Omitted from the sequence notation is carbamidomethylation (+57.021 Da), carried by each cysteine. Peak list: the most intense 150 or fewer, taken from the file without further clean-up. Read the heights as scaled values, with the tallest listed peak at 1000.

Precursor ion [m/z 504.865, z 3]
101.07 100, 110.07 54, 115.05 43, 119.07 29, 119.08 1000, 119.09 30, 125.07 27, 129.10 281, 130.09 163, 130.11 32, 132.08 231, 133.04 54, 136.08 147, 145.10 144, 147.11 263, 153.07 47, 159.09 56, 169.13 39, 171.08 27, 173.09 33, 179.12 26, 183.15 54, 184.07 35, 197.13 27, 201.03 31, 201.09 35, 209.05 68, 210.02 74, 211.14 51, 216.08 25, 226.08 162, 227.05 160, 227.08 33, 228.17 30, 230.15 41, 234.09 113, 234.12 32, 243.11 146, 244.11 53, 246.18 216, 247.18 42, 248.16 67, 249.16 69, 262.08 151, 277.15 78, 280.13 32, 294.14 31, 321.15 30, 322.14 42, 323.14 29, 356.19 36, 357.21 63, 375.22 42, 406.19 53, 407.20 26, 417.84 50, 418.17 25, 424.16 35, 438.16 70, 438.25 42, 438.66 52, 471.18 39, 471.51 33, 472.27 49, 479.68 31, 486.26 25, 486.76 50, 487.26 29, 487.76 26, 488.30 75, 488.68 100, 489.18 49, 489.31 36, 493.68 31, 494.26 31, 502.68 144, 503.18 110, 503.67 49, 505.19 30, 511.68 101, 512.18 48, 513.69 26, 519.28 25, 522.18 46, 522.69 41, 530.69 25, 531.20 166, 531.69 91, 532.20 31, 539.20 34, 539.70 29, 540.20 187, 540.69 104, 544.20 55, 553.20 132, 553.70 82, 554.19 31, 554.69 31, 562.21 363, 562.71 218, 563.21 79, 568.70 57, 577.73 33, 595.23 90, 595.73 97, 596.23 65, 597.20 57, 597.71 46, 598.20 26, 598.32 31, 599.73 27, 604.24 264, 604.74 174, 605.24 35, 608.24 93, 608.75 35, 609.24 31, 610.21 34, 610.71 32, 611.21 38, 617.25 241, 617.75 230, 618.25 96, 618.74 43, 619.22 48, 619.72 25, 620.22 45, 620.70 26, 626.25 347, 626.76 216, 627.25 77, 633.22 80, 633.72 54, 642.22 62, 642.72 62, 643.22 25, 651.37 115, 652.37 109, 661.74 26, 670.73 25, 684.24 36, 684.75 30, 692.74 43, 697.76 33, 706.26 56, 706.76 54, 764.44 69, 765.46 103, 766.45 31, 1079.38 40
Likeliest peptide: TCPVSMMYQETK plus a calcium ion in place of two protons (+37.947 Da), site not determined
Probability correct: 0.40
Observed mass: 1511.573 Da
Assigned peaks:
- 101.07: immonium Q
- 129.10: y1-18
- 130.09: y1-17
- 130.11: y1-18 isotope
- 133.04: immonium C(cam)
- 136.08: immonium Y
- 147.11: y1
- 230.15: y2-18
- 234.09: a2
- 248.16: y2
- 262.08: b2
- 417.84: y10^3
- 418.17: y10^3 isotope
- 471.18: y11^3
- 471.51: y11^3 isotope
- 577.73: y9^2
- 617.25: y10-18^2
- 617.75: y10-18^2 isotope
- 618.25: y10-18^2 2nd isotope
- 626.25: y10^2
- 626.76: y10^2 isotope
- 627.25: y10^2 2nd isotope
- 706.26: y5

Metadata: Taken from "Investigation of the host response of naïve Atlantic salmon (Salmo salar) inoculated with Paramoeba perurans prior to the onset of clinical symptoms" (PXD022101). The origin of the sample is Salmo salar. Naive Atlantic salmon were challenged with the amoeba Paramoeba perurans, the cause of amoebic gill disease, and gill and serum were sampled from unchallenged controls and at 2, 3, 4, 7, 9, 11 and 14 days post-inoculation (four fish per timepoint). Label-free proteomics compared each timepoint with naive controls to characterise the early host immune response. This deposit holds serum runs only. Serum diluted in Tris/SDS buffer, reduced with DTT, FASP clean-up, iodoacetamide alkylation, trypsin digestion, C18 StageTip desalting; 60 min C18 nanoLC gradient, Q Exactive data-dependent top-12 HCD, label-free. Recorded for this sample: material: blood serum. Enzymatic digestion was performed using trypsin. Mass spectrometer: Q Exactive. Fragmentation method: HCD.